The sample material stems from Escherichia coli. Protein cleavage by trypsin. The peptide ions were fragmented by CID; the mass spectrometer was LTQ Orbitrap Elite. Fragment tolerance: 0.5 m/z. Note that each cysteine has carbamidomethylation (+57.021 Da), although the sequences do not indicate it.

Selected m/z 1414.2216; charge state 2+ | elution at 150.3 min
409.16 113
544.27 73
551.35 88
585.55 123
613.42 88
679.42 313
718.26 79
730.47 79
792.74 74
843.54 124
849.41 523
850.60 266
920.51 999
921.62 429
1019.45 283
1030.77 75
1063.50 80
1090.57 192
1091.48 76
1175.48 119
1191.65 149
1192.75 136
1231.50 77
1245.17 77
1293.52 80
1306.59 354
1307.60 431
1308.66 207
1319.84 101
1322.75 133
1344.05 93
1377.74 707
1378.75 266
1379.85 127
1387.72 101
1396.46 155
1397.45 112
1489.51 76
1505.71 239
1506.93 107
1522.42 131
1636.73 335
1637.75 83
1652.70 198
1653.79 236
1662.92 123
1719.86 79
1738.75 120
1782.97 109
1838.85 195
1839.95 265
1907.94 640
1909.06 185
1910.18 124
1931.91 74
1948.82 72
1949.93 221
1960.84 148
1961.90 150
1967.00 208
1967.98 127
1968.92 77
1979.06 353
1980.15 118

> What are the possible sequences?
AYDLLTLAQGEFQADTAVAGLQAAYAR [confident, 99%]

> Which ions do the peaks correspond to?
y3: 409.16
y5: 551.35
y6: 679.42
y8: 849.41
y9: 920.51
y11: 1090.57
y12: 1191.65
y13: 1306.59
y14: 1377.74
y15: 1505.71
y16: 1652.70
y18: 1838.85
y19: 1967.00
b11: 1175.48
b12: 1322.75
b15: 1636.73
b18: 1907.94
b19: 1979.06
y19-H2O: 1948.82
y19-NH3: 1949.93
b8-H2O: 843.54
b16-H2O: 1719.86
b19-H2O: 1960.84
y10 or y20^2: 1019.45
y8 iso1: 850.60
y9 iso1: 921.62
y11 iso1: 1091.48
y12 iso1: 1192.75
y14 iso1: 1378.75
b15 iso1: 1637.75
y16 iso1: 1653.79
y18 iso1: 1839.95
b18 iso1: 1909.06
y19 iso1: 1967.98
b19 iso1: 1980.15